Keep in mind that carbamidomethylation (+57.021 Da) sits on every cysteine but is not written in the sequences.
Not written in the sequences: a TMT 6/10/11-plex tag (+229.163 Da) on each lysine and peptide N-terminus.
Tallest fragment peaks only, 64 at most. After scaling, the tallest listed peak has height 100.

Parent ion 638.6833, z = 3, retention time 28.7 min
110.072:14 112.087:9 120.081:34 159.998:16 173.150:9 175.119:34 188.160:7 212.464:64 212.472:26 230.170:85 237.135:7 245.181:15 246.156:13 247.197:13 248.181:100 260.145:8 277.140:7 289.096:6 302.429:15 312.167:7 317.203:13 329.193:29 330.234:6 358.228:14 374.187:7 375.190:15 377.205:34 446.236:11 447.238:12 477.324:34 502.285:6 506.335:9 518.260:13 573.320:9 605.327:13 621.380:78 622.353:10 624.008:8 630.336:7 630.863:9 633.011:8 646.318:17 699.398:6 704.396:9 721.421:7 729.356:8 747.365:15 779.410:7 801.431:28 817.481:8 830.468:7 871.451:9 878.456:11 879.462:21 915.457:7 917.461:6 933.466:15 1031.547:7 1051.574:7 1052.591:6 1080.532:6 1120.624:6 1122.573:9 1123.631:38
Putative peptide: QCQTVSFIVHRPGR
How sure: 0.99
Close rivals: none found
Mods: only the fixed ones
Monoisotopic mass: 1913.0257 Da
Error: +1.3 ppm
Matched intensity: 34%
Protein: Ribulose bisphosphate carboxylase small subunit (cbbS, Q31NB2)
Location: 97-110
Neutral mass: 1913.028 Da
Peak assignments:
110.072 14 immonium H
112.087 9 immonium R-NH3
120.081 34 immonium F
159.998 16 ?
173.150 9 ?
175.119 34 y1
188.160 7 ?
212.464 64 ?
212.472 26 ?
230.170 85 tag ion
237.135 7 ?
245.181 15 ?
246.156 13 ?
247.197 13 ?
248.181 100 ?
260.145 8 ?
277.140 7 ?
289.096 6 ?
302.429 15 ?
312.167 7 y3-NH3
317.203 13 ?
329.193 29 y3
330.234 6 a1
358.228 14 b1
374.187 7 ?
375.190 15 ?
377.205 34 ?
446.236 11 ?
447.238 12 ?
477.324 34 ?
502.285 6 ?
506.335 9 ?
518.260 13 b2
573.320 9 ?
605.327 13 y5-NH3
621.380 78 ?
622.353 10 y5
624.008 8 ?
630.336 7 ?
630.863 9 ?
633.011 8 p-NH3^3+
646.318 17 b3
699.398 6 ?
704.396 9 y6-NH3
721.421 7 y6
729.356 8 b4-H2O
747.365 15 b4
779.410 7 ?
801.431 28 ?
817.481 8 y7-NH3
830.468 7 ?
871.451 9 ?
878.456 11 ?
879.462 21 ?
915.457 7 b6-H2O
917.461 6 ?
933.466 15 b6
1031.547 7 ?
1051.574 7 y9-NH3
1052.591 6 ?
1080.532 6 b7
1120.624 6 ?
1122.573 9 ?
1123.631 38 ?

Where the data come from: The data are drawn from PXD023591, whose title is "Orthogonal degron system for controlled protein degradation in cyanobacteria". This one is from Synechococcus elongatus PCC 7942 = FACHB-805. The study installs and optimizes an orthogonal degron system for inducible, controlled protein degradation in the cyanobacterium Synechococcus elongatus PCC 7942. Proteome-wide effects were assessed by TMT-labelled quantitative proteomics comparing uninduced cultures with cultures induced for 2 h and 4 h, three replicates each, all multiplexed in one run. Sample conditions: strain: PCC 7942; method: TMT labelling, nanoLC-MS/MS Q Exactive HF-X, HCD DDA; mixed conditions: uninduced, 2 h induced, 4 h induced degron system (3 replicates each). Digestion of the proteins employed trypsin.